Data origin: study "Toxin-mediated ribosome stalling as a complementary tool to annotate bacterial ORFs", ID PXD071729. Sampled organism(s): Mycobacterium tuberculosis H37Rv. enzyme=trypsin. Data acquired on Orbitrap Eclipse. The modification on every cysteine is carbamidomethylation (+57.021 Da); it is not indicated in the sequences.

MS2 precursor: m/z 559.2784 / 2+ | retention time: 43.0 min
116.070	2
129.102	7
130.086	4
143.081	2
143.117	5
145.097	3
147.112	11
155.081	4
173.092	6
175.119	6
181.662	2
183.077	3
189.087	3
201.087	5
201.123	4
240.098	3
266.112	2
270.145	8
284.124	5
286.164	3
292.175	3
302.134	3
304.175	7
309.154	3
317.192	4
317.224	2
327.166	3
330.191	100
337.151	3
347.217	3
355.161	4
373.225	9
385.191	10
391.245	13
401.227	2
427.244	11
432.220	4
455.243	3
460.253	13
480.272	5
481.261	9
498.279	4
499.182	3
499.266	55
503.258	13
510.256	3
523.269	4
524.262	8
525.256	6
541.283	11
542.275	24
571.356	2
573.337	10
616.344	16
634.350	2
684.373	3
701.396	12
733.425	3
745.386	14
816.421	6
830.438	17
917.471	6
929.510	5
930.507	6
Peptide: EATAELADAAR (confidence 99%)
Mods: none | Formula: C45H76N14O19 | Mass error: +1.0 ppm | Explained intensity: 18% | Cleavages seen: 8 of 10 | Protein match: Peptide synthetase MbtF (Peptide synthase) (mbtF, O05819) | Protein positions: 245-255 | Taxon: Mycobacterium tuberculosis | Observed mass: 1116.542 Da
Assigned peaks: 173.092 is a2; 175.119 is y1; 183.077 is b2-H2O; 201.087 is b2; 284.124 is b3-H2O; 302.134 is b3; 317.192 is y3; 355.161 is b4-H2O; 432.220 is y4; 503.258 is y5; 616.344 is y6; 745.386 is y7; 816.421 is y8; 917.471 is y9
Probable second peptide in the scan: STVEQLSPTR, charge 2, m/z 559.30; its peaks: 189.087 is b2; 460.253 is y4; 573.337 is y5; 701.396 is y6; 830.438 is y7; 929.510 is y8